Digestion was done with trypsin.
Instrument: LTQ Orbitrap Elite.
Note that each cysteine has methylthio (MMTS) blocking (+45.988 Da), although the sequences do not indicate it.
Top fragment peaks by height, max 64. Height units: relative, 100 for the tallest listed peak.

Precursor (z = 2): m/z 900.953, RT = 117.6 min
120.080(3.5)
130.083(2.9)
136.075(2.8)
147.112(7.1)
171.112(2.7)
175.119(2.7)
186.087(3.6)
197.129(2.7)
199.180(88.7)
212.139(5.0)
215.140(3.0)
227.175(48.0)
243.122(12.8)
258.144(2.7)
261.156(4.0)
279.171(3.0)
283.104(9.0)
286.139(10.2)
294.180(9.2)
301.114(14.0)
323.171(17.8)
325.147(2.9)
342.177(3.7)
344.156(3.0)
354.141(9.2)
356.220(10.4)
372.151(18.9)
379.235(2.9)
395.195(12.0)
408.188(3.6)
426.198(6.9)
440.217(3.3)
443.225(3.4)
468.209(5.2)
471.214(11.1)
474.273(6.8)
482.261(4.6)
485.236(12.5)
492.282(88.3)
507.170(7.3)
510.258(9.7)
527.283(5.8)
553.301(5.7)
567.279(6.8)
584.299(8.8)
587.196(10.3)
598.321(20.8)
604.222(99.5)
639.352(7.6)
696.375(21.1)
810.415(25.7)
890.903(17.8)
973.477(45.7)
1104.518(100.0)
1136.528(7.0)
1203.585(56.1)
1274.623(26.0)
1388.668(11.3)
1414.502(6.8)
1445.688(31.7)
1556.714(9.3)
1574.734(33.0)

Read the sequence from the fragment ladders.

The neutral mass of the precursor (m/z 900.953, 2+) is 1799.891 Da.

The y series is read from the C-terminus and starts from water plus a proton (19.018):
y1 147.112: +128.094 = K
y2 294.180: +147.068 = F
y4 492.282: +198.102 = a gap (could be P + T, in either order)
y5 639.352: +147.070 = F
y6 696.375: +57.023 = G
y7 810.415: +114.040 = N
y8 973.477: +163.062 = Y
y9 1104.518: +131.041 = M
y10 1203.585: +99.067 = V
y11 1274.623: +71.038 = A
y12 1388.668: +114.045 = N
y13 1445.688: +57.020 = G
y14 1574.734: +129.046 = E
Difference between MH+ and the last y ion: 226.16 = tentatively L/I + L/I

b-ion ladder, read starting at the N-terminus, from a single proton (1.007):
b2 227.175: +226.168 = tentatively L/I + L/I
b3 356.220: +129.045 = E
b5 527.283: +171.063 = a gap (could be G + N, in either order)
b6 598.321: +71.038 = A

So far the sequence reads [226.168]EGNAVMYNGF[198.102]FK, with masses in place of the unread parts.

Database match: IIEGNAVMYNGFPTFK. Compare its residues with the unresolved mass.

II accounts for the 226.168 gap (calc. 226.168).
PT accounts for the 198.102 gap (calc. 198.100).
Its calculated mass is 1799.892 Da, and the precursor gives 1799.891.

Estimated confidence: confident
Ions assigned:
120.08 F immonium
136.08 Y immonium
147.11 y1
171.11 internal AV
186.09 internal NA
199.18 a2
227.18 b2
283.10 internal EGN-H2O
294.18 y2
301.11 internal EGN
342.18 internal GNAV
356.22 b3
372.15 internal EGNA
474.27 y4-H2O
492.28 y4
510.26 b5-NH3
527.28 b5
598.32 b6
639.35 y5
696.38 y6
810.42 y7
973.48 y8
1104.52 y9
1203.59 y10
1274.62 y11
1388.67 y12
1445.69 y13
1556.71 y14-H2O
1574.73 y14